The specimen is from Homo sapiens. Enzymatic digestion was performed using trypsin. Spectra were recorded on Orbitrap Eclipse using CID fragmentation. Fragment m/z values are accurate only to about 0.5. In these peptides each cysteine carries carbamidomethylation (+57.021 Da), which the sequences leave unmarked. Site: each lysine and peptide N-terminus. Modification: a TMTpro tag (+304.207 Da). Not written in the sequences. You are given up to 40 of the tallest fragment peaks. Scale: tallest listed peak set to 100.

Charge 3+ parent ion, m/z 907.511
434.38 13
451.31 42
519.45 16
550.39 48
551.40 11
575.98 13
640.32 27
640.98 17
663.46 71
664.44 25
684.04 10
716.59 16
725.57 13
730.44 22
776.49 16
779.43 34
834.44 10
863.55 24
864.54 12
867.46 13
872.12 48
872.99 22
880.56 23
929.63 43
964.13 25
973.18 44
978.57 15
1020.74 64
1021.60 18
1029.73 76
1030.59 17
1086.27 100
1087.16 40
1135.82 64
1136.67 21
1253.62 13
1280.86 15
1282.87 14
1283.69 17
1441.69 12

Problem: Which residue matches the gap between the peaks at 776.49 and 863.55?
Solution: The separation is 87.06, consistent with serine (S) at residue mass 87.03.

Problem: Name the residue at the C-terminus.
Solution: Lysine, i.e. K.

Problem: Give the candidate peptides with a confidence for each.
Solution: AILQHLGLESTCDDSIIVK
Assignment confidence: near certain

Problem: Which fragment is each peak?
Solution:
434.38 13 b5++ or y1-NH3
451.31 42 y1
519.45 16 b7++
550.39 48 y2
551.40 11 y2 isotope
575.98 13 b8++
640.32 27 b9++
640.98 17 unknown
663.46 71 y3
664.44 25 y3 isotope
684.04 10 b10++
716.59 16 unknown
725.57 13 b11-H2O++
730.44 22 b4
776.49 16 y4
779.43 34 unknown
834.44 10 unknown
863.55 24 y5
864.54 12 y5 isotope
867.46 13 b5
872.12 48 b13++
872.99 22 unknown
880.56 23 unknown
929.63 43 b14++
964.13 25 b15-H2O++
973.18 44 b15++
978.57 15 y6
1020.74 64 unknown
1021.60 18 unknown
1029.73 76 b16++
1030.59 17 unknown
1086.27 100 b17++
1087.16 40 unknown
1135.82 64 b18++
1136.67 21 unknown
1253.62 13 y8
1280.86 15 unknown
1282.87 14 unknown
1283.69 17 unknown
1441.69 12 y10

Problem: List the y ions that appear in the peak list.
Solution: y1, y2, y3, y4, y5, y6, y8 and y10.

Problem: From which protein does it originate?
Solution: Hexokinase-2 (HK2, P52789), residues 802 to 820.

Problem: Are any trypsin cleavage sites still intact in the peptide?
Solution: No, none.